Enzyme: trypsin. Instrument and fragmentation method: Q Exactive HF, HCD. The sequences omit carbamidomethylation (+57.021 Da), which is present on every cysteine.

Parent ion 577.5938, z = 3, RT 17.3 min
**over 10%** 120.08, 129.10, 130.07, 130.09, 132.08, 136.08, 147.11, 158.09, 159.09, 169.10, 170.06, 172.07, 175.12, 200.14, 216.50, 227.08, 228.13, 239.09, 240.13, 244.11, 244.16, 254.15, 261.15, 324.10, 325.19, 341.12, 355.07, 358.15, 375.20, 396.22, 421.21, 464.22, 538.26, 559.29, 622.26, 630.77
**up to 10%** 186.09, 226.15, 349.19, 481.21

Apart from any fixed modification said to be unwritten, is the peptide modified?
Negative.

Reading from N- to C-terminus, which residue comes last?
Lysine, K.

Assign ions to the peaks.
147.11 (y1 +K), 261.15 (y2 +N), 375.20 (y3 +N), 538.26 (y4 +Y), 481.21 (y8^2), 630.77 (y11^2 +NAN), 244.11 (b2 +WG), 358.15 (b3 +N), 129.10 (y1-H2O), 130.09 (y1-NH3), 622.26 (y11-NH3^2), 341.12 (b3-NH3), 136.08 (immonium Y), 159.09 (immonium W)

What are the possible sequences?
{"WGNINANGNDHYNNK": 0.99}